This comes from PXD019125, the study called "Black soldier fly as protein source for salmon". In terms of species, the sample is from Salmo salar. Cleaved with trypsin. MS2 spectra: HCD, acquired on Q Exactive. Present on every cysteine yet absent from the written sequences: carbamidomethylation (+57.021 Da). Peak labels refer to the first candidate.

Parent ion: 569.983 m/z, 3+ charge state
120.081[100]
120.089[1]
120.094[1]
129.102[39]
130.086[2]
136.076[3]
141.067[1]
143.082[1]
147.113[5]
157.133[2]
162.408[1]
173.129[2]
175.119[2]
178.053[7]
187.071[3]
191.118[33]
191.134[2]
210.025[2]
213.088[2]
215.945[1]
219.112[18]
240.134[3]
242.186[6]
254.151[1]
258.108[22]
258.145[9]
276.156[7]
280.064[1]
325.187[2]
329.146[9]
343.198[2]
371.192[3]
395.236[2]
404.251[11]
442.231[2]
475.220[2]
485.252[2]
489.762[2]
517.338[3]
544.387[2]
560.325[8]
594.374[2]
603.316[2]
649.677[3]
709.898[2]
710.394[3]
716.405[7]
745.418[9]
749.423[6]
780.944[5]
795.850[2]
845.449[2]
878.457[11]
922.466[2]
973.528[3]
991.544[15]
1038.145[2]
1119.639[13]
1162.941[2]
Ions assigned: 147.11 is y(1) +K, 276.16 is y(2) +E, 404.25 is y(3) +K, 517.34 is y(4) +I, 749.42 is y(6) +TM, 878.46 is y(7) +E, 991.54 is y(8) +L, 1119.64 is y(9) +K, 560.33 is y(9) 2+, 709.90 is y(12) 2+ +DAI, 745.42 is y(13) 2+ +A, 780.94 is y(14) 2+ +A, 219.11 is b(2) +FA, 129.10 is y(1)-H2O, 130.09 is y(1)-NH3, 258.15 is y(2)-H2O, 973.53 is y(8)-H2O, 191.12 is a(2), 143.08 is AA internal, 187.07 is AD internal, 242.19 is IK internal, 258.11 is AAD internal, 329.15 is AADA internal, 371.19 is ADAI internal, 475.22 is LETM internal, 120.08 is imm. F, 710.39 is y(12) 2+ isotope
Sequences that fit: {"FAADAIKLETMIKEK": "secure"}
Modifications: none
Intensity explained: 84%
Bond coverage: 11 of 14
Residues the ladder does not order: D4-I6, T10-M11